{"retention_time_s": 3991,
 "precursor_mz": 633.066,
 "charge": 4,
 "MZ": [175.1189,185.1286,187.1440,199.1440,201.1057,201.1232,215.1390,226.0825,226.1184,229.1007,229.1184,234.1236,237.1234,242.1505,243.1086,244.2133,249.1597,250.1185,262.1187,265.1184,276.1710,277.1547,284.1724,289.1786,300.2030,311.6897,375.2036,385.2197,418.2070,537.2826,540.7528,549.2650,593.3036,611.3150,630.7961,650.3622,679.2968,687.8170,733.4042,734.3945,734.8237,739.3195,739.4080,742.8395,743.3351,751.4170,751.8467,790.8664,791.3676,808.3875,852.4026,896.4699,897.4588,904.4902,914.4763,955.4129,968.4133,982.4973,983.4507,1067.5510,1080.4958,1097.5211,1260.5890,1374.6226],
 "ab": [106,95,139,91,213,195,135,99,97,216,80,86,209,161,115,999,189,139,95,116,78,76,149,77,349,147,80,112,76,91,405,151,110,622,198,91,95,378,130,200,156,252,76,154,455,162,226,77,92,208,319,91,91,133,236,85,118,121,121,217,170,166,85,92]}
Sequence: FKNFLTYLQNYDENKPETHK - confident
Explained intensity: 58%; Cleavages seen: 14 of 19; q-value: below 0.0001; Neutral mass: 2528.235 Da; Order taken from the database: F1-K2, N3-F4, E13-N14, P16-E17, H19-K20
Annotation: {"611.3150": "y5", "743.3351": "y12-NH3²⁺", "540.7528": "y9-NH3²⁺", "687.8170": "y11²⁺", "914.4763": "b7", "751.8467": "y12²⁺", "237.1234": "TY-CO internal", "808.3875": "y13²⁺", "734.3945": "b6-NH3", "630.7961": "y10²⁺", "249.1597": "YL-CO internal", "1080.4958": "y9-NH3", "1097.5211": "y9", "751.4170": "b6", "242.1505": "LQ internal", "742.8395": "y12-H2O²⁺", "549.2650": "y9²⁺", "284.1724": "y2", "187.1440": "LT-CO internal", "215.1390": "LT internal", "733.4042": "b6-H2O", "982.4973": "y8", "265.1184": "TY internal", "243.1086": "QN internal", "385.2197": "y3", "593.3036": "y5-H2O", "262.1187": "NF internal", "1374.6226": "y11", "896.4699": "b7-H2O", "897.4588": "b7-NH3", "537.2826": "b4", "650.3622": "b5", "234.1236": "NF-CO internal", "1260.5890": "y10", "375.2036": "NFL internal", "276.1710": "b2", "739.4080": "y6", "277.1547": "YL internal"}

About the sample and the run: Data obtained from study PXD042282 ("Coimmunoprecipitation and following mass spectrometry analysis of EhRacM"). The biological material was derived from Entamoeba histolytica HM-1:IMSS. Conditions of this sample: strain: HM-1:IMSS; material: trophozoites; genotype: empty vector (pEhEx-HA mock); treatment: DSP crosslinking; medium: BIS medium; extract: anti-HA co-immunoprecipitation eluate. Proteolysis was carried out with trypsin. The measurements were made on Orbitrap Fusion Lumos.